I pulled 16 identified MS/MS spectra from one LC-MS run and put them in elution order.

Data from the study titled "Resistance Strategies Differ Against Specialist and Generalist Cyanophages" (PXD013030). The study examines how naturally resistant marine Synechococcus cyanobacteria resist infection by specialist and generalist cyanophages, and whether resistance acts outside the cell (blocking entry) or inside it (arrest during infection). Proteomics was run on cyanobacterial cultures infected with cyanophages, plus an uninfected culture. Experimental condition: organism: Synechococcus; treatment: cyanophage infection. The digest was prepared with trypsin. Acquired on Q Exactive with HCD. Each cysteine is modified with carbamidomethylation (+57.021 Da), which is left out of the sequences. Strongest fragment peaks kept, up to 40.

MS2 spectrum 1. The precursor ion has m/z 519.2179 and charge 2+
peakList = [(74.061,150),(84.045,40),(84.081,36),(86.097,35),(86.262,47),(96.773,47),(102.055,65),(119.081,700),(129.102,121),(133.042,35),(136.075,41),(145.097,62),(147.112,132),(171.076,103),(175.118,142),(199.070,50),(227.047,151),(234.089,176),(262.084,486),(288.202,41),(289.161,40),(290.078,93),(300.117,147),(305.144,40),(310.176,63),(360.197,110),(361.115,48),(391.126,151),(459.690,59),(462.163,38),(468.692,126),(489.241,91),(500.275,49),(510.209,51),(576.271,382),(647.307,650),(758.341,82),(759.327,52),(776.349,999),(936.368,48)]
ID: TCEASEANR (0.99)
Molecular formula: C38H64N14O18S; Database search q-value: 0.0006
Interpreted peaks: a1 = 74.061, imm E-18 = 84.045, imm E = 102.055, imm C(cam) = 133.042, y1 = 175.118, a2 = 234.089, b2 = 262.084, y2 = 289.161, int. CE = 290.078, y3 = 360.197, int. CEA = 361.115, b3 = 391.126, y8-18(2+) = 459.690, b4 = 462.163, y8(2+) = 468.692, y4 = 489.241, parent-18(2+) = 510.209, y5 = 576.271, y6 = 647.307, y7-18 = 758.341, y7-17 = 759.327, y7 = 776.349

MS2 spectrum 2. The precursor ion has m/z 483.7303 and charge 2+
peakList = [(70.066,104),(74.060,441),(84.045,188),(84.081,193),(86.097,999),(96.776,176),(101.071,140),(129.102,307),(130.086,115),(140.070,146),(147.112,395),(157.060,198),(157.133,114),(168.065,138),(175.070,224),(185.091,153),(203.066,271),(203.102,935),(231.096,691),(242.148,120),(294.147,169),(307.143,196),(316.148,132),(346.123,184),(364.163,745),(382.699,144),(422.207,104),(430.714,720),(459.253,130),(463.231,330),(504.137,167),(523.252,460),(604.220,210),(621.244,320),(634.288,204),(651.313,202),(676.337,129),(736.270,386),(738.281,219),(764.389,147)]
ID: SDLQTQM[+15.9949]K (0.99)
Molecular formula: C38H67N11O16S; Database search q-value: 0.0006
Interpreted peaks: imm T = 74.060, imm Q-17 = 84.045, imm K-17 = 84.081, imm L/I = 86.097, imm Q = 101.071, y1-18 = 129.102, y1-17 = 130.086, y1 = 147.112, a2 = 175.070, b2 = 203.066, y2 = 294.147, b3 = 316.148, y6(2+) = 382.699, y3 = 422.207, y4-64 = 459.253, y4 = 523.252, y5-17 = 634.288, y5 = 651.313, y6 = 764.389

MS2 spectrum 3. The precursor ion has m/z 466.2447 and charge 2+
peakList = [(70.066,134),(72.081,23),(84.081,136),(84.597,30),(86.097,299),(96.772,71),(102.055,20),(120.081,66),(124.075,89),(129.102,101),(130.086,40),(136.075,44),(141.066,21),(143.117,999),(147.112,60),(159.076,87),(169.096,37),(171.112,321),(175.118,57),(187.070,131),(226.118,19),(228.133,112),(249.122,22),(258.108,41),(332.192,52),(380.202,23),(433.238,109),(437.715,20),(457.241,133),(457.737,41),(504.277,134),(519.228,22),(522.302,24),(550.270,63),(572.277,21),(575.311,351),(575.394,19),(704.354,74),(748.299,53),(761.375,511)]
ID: GLGEAATNAK (0.99)
Molecular formula: C38H66N12O15; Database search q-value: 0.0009
Interpreted peaks: imm K-17 = 84.081, imm L/I = 86.097, imm E = 102.055, y1-18 = 129.102, y1-17 = 130.086, a2 = 143.117, y1 = 147.112, int. GE-28 = 159.076, b2 = 171.112, int. GE = 187.070, b3 = 228.133, int. GEA = 258.108, y3 = 332.192, y4 = 433.238, parent-18(2+) = 457.241, y5 = 504.277, y6 = 575.311, y7 = 704.354, y8 = 761.375

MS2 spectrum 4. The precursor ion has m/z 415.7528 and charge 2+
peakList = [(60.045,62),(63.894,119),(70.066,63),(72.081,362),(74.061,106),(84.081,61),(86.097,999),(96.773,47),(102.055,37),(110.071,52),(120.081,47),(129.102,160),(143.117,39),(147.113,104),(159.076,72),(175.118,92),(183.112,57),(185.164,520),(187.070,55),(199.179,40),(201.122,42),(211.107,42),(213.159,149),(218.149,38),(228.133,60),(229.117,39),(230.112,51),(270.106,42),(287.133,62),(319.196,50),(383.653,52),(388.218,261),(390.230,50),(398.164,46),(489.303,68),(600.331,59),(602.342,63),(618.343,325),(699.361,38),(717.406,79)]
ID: LVEVATAK (0.99)
Molecular formula: C37H67N9O12; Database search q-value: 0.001
Interpreted peaks: imm V = 72.081, imm T = 74.061, imm K-17 = 84.081, imm L/I = 86.097, imm E = 102.055, y1-18 = 129.102, y1 = 147.113, a2 = 185.164, y2-17 = 201.122, int. VE-18 = 211.107, b2 = 213.159, y2 = 218.149, int. VE = 229.117, y3 = 319.196, y4 = 390.230, y5 = 489.303, y6-18 = 600.331, y6 = 618.343, y7 = 717.406

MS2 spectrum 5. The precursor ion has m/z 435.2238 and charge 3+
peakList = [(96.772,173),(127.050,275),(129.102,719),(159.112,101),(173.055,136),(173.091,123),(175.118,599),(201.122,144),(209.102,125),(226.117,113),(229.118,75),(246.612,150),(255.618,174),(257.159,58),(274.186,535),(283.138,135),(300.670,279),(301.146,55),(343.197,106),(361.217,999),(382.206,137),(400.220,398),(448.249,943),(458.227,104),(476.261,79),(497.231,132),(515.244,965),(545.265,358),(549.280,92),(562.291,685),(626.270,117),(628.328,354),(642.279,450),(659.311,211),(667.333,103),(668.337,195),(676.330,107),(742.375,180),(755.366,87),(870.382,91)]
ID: GDKVDLNNSSVR (0.99)
Molecular formula: C52H90N18O21; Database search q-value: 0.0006
Interpreted peaks: b2 = 173.055, y1 = 175.118, int. DL-28 = 201.122, int. DL = 229.118, y2-17 = 257.159, y2 = 274.186, b3-18 = 283.138, b3 = 301.146, int. DKV = 343.197, y3 = 361.217, b4-18 = 382.206, b4 = 400.220, y4 = 448.249, b5-18 = 497.231, b5 = 515.244, y5-17 = 545.265, y5 = 562.291, b6 = 628.328, y6-17 = 659.311, y6 = 676.330, b7 = 742.375

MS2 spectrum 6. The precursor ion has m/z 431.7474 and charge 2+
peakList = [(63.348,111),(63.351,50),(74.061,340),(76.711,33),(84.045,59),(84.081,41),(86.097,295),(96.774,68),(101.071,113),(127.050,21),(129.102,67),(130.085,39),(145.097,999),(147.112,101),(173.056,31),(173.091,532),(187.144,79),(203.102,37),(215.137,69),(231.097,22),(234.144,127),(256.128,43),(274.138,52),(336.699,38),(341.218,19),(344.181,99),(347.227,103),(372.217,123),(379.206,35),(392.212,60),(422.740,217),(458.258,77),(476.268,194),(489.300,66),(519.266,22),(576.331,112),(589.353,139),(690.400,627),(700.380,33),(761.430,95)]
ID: TATIELSK (0.99)
Molecular formula: C37H67N9O14; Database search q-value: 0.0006
Interpreted peaks: a1 = 74.061, imm E-18 = 84.045, imm K-17 = 84.081, imm L/I = 86.097, y1-18 = 129.102, y1-17 = 130.085, a2 = 145.097, y1 = 147.112, b2 = 173.091, int. TI-28 = 187.144, int. TI = 215.137, y2 = 234.144, b3-18 = 256.128, b3 = 274.138, y6-18(2+) = 336.699, int. TIE = 344.181, y3 = 347.227, y7-18(2+) = 372.217, parent-18(2+) = 422.740, y4-18 = 458.258, y4 = 476.268, y5 = 589.353, y6 = 690.400, y7 = 761.430

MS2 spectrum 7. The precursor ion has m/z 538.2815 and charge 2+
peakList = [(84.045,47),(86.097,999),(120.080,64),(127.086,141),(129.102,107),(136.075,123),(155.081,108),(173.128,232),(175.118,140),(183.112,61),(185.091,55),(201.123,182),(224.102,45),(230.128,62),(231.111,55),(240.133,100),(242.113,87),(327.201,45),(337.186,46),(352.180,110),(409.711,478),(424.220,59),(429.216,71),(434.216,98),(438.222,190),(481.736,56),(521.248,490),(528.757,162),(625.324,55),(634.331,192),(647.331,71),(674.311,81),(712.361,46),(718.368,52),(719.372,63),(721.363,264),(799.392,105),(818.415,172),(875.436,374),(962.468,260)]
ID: LSGPSLSMQR (0.99)
Molecular formula: C44H78N14O15S; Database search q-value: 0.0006
Interpreted peaks: imm Q-17 = 84.045, imm L/I = 86.097, int. GP-28 = 127.086, int. GP = 155.081, a2 = 173.128, y1 = 175.118, b2-18 = 183.112, int. PS = 185.091, b2 = 201.123, int. SGP-18 = 224.102, b3-18 = 240.133, int. SGP = 242.113, b4-18 = 337.186, y6-18(2+) = 352.180, y7(2+) = 409.711, b5-18 = 424.220, y8-18(2+) = 429.216, y3 = 434.216, y8(2+) = 438.222, y9(2+) = 481.736, y4 = 521.248, y5 = 634.331, y6 = 721.363, y7 = 818.415, y8 = 875.436, y9 = 962.468

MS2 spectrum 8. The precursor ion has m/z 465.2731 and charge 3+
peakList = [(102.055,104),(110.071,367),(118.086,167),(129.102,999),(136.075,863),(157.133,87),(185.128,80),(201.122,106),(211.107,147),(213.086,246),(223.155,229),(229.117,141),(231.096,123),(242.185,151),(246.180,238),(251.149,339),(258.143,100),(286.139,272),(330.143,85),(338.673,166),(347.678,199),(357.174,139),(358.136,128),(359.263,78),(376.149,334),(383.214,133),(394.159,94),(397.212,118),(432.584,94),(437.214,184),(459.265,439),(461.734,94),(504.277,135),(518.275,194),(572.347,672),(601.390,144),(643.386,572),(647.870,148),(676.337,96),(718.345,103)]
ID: HLADKEVEILKV (0.99)
Molecular formula: C63H108N16O19; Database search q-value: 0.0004
Interpreted peaks: imm E = 102.055, imm H = 110.071, y1 = 118.086, a2 = 223.155, y2 = 246.180, b2 = 251.149, b6-18(2+) = 338.673, b6(2+) = 347.678, y3 = 359.263, b7(2+) = 397.212, b4 = 437.214, parent-18(3+) = 459.265, b8(2+) = 461.734, b9(2+) = 518.275, y5 = 601.390, b6-18 = 676.337
Probably mixed in: GDLAINIGR, 2+, precursor 464.76. Ions: b3 = 286.139, b4 = 357.174, y5 = 572.347, y6 = 643.386

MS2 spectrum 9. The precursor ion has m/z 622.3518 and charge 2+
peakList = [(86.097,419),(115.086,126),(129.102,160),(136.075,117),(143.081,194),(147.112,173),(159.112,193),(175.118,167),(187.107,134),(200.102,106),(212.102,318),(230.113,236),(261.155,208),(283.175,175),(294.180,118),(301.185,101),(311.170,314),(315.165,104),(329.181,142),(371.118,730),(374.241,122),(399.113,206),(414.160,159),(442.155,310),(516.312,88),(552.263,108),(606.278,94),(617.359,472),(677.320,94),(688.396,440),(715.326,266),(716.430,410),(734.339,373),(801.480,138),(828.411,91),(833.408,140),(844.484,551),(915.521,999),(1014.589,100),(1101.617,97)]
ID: AASVAQVTEVLR (0.99)
Molecular formula: C53H94N16O18; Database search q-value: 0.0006
Interpreted peaks: imm L/I = 86.097, a2 = 115.086, b2 = 143.081, int. SV-28 = 159.112, y1 = 175.118, int. SV = 187.107, int. AQ = 200.102, b3-18 = 212.102, b3 = 230.113, a4 = 301.185, b4-18 = 311.170, b4 = 329.181, y4 = 516.312, y5 = 617.359, y6 = 716.430, y7 = 844.484, y8 = 915.521, y9 = 1014.589, y10 = 1101.617

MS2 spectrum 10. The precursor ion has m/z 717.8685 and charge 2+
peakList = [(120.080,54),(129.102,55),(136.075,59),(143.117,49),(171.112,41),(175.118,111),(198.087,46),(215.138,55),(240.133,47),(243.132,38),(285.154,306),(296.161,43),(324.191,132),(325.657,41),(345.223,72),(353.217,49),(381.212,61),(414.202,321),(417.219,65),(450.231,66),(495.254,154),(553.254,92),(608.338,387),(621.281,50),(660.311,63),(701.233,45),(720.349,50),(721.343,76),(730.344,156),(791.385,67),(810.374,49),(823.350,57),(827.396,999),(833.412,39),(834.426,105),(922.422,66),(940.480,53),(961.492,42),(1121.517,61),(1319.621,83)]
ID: [-17.0265]-QVLGNLPPTDNQR (0.99)
Molecular formula: C61H99N19O21; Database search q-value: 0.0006
Interpreted peaks: int. LG-28 = 143.117, int. LG = 171.112, y1 = 175.118, int. LGN = 285.154, int. PPT = 296.161, b3 = 324.191, a4 = 353.217, b4 = 381.212, y7(2+) = 414.202, y3 = 417.219, b5 = 495.254, b6 = 608.338, y6 = 730.344, y7-17 = 810.374, y7 = 827.396, y8 = 940.480

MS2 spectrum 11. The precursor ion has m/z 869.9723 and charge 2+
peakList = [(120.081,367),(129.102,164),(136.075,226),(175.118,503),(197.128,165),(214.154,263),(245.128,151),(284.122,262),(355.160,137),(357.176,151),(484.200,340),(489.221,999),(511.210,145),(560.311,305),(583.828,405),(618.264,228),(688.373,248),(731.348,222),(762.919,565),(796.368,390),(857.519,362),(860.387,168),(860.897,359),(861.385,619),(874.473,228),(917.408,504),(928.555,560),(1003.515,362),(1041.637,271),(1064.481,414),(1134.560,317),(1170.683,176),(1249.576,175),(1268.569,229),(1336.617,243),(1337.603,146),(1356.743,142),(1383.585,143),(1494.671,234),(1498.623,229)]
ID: DVPADAEIASQQLLIR (0.90)
Molecular formula: C75H127N21O26; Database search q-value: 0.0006
Interpreted peaks: y1 = 175.118, int. PAD = 284.122, int. PADA = 355.160, int. PADAE = 484.200, y14(2+) = 762.919, y7 = 857.519, y8 = 928.555, y9 = 1041.637, y10 = 1170.683, y12 = 1356.743
Probably mixed in: FPSASDMESVQGSIQR, 2+, precursor 869.90. Ions: b2 = 245.128, y5 = 560.311, y6 = 688.373, y8 = 874.473, y9 = 1003.515, y10 = 1134.560, y11 = 1249.576, y12 = 1336.617, y14 = 1494.671

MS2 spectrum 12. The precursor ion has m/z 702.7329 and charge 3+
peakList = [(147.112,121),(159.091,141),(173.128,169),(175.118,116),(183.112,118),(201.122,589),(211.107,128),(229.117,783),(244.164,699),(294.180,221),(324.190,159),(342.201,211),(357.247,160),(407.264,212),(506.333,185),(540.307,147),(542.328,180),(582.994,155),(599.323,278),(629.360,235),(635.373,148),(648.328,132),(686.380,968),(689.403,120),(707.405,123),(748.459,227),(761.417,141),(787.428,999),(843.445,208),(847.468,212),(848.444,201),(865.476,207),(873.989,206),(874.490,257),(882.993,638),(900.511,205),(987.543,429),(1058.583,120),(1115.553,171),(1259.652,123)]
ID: EVLPPVLVNSASLTGSGQLPK (0.99)
Molecular formula: C94H160N24O30; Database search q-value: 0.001
Interpreted peaks: y1 = 147.112, a2 = 201.122, b2-18 = 211.107, b2 = 229.117, y2 = 244.164, int. PPV = 294.180, b3-18 = 324.190, b3 = 342.201, y3 = 357.247, int. VLPP = 407.264, int. PPVLV = 506.333, y5 = 542.328, y6 = 629.360, b6 = 635.373, y7 = 686.380, b7 = 748.459, y8 = 787.428, y18-18(2+) = 873.989, y18-18(2+) 13C = 874.490, y18(2+) = 882.993, y9 = 900.511, y10 = 987.543, y11 = 1058.583, y13 = 1259.652

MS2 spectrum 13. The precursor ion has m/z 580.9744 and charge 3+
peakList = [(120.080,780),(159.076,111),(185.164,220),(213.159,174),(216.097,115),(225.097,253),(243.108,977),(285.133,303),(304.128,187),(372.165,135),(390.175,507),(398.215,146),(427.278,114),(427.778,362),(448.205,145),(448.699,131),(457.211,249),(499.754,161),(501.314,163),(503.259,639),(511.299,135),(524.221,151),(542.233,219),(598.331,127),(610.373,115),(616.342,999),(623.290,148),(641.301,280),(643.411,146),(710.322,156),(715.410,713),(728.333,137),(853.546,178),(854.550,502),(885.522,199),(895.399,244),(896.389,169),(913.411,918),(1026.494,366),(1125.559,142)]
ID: EFHQVSQGLVLLFHS (0.99)
Molecular formula: C81H121N21O22; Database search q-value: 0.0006
Interpreted peaks: imm F = 120.080, int. LV-28 = 185.164, int. LV = 213.159, int. SQ = 216.097, y2-18 = 225.097, y2 = 243.108, int. FH = 285.133, y3-18 = 372.165, y3 = 390.175, int. LFH = 398.215, b8-18(2+) = 448.205, b8-17(2+) = 448.699, b8(2+) = 457.211, y4 = 503.259, int. LLFH = 511.299, b4-18 = 524.221, b4 = 542.233, y5-18 = 598.331, y5 = 616.342, b5-18 = 623.290, b5 = 641.301, b6-18 = 710.322, y6 = 715.410, b6 = 728.333, y8 = 885.522, b8-18 = 895.399, b8-17 = 896.389, b8 = 913.411, b9 = 1026.494, b10 = 1125.559

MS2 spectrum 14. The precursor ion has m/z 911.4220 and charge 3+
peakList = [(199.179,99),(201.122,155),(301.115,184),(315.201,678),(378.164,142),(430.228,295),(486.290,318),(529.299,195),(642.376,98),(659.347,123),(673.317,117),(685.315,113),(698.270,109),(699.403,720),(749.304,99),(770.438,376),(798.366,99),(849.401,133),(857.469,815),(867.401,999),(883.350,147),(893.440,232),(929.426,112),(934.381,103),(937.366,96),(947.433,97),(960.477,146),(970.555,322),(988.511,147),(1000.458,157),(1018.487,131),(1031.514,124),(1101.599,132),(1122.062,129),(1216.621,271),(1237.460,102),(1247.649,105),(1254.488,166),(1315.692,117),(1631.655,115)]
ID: SFNEGYNAANGEYVDMLSAGIVDPAK (0.99)
Molecular formula: C119H178N30O42S; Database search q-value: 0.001
Interpreted peaks: y2-17 = 201.122, int. NEG = 301.115, y3 = 315.201, int. YVD = 378.164, y4 = 430.228, y5 = 529.299, y6 = 642.376, b6 = 698.270, y7 = 699.403, y8 = 770.438, y9 = 857.469, b8 = 883.350, b9-17 = 937.366, y10 = 970.555, y11 = 1101.599, y12 = 1216.621, b12-17 = 1237.460, b12 = 1254.488, y13 = 1315.692, b15 = 1631.655

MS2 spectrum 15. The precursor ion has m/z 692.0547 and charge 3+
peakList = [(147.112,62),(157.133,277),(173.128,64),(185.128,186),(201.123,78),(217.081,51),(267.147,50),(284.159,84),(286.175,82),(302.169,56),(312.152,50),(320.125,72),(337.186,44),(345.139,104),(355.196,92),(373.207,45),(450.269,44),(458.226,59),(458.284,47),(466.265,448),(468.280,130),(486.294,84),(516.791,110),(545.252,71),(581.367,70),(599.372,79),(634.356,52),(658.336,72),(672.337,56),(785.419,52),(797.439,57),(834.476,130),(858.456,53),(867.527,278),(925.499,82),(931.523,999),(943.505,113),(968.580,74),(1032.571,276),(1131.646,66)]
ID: ALTSLLSEQVTPSLM[+15.9949]NLLK (0.99)
Molecular formula: C91H160N22O30S; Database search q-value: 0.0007
Interpreted peaks: y1 = 147.112, a2 = 157.133, int. SL-28 = 173.128, b2 = 185.128, int. SL = 201.123, int. SE = 217.081, int. LTS-18 = 284.159, b3 = 286.175, int. LTS = 302.169, int. SEQ = 345.139, b4-18 = 355.196, b4 = 373.207, int. LSEQ = 458.226, y8(2+) = 466.265, b5-18 = 468.280, b5 = 486.294, y9(2+) = 516.791, b6-18 = 581.367, b6 = 599.372, y5 = 634.356, int. PSLM[+15.9949]NL = 672.337, b8-18 = 797.439, y7 = 834.476, y8-64 = 867.527, b9-18 = 925.499, y8 = 931.523, b9 = 943.505, y9-64 = 968.580, y9 = 1032.571, y10 = 1131.646

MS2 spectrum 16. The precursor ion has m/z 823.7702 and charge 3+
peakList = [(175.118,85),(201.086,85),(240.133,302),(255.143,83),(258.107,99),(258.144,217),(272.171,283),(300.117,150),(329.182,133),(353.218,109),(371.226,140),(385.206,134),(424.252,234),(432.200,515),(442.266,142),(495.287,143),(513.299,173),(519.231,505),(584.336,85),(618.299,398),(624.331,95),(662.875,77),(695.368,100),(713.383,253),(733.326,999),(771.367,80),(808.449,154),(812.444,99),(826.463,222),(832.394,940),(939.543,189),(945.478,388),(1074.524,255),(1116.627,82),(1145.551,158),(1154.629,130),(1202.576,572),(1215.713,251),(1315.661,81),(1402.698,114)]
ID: ASVLAAAELLQSLGAELVDVSCPR (0.99)
Molecular formula: C106H181N29O36S; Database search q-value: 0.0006
Interpreted peaks: y1 = 175.118, int. AE = 201.086, b3-18 = 240.133, y2-17 = 255.143, int. GAE = 258.107, b3 = 258.144, y2 = 272.171, int. LQS = 329.182, b4-18 = 353.218, b4 = 371.226, int. AAEL = 385.206, b5-18 = 424.252, y3 = 432.200, b5 = 442.266, b6-18 = 495.287, b6 = 513.299, y4 = 519.231, b7 = 584.336, y5 = 618.299, b8-18 = 695.368, b8 = 713.383, y6 = 733.326, b9-18 = 808.449, b9 = 826.463, y7 = 832.394, b10 = 939.543, y8 = 945.478, y9 = 1074.524, y10 = 1145.551, b12 = 1154.629, y11 = 1202.576, y12 = 1315.661, y13 = 1402.698